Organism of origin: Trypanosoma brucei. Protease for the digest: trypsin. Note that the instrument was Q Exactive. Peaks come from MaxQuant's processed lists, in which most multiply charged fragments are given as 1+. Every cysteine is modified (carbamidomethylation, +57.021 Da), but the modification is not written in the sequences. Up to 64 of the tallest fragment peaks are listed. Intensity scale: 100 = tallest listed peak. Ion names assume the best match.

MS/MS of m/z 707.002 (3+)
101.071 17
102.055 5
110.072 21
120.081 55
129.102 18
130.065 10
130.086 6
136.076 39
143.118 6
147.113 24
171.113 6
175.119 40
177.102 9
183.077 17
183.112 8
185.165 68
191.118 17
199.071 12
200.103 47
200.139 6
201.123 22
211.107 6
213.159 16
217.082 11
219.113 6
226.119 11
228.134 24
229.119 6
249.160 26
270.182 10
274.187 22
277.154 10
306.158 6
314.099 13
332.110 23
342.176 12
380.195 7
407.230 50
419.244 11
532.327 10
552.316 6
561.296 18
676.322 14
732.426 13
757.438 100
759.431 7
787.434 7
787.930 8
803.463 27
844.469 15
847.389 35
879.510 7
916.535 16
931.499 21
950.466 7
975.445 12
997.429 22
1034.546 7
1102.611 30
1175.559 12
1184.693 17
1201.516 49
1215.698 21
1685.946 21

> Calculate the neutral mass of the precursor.
2117.984 Da, which is the difference m/z − 1.00728 multiplied by 3.

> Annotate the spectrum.
Q immonium at 101.071, E immonium at 102.055, F immonium at 120.081, Y immonium at 136.076, y1 at 175.119, a2 at 249.160, b2 at 277.154, y2 at 306.158, y3 at 419.244, y4 at 532.327, y12^2 at 676.322, y6 at 757.438, y7 at 844.469, y8 at 931.499

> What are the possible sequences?
IYSEQFADSM[+15.9949]SSPQIIMR (prob. 0.99)

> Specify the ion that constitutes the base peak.
The identity of the m/z 757.438 peak is y6: the last 6 residues (PQIIMR), charge 1+.

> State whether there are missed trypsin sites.
There are none.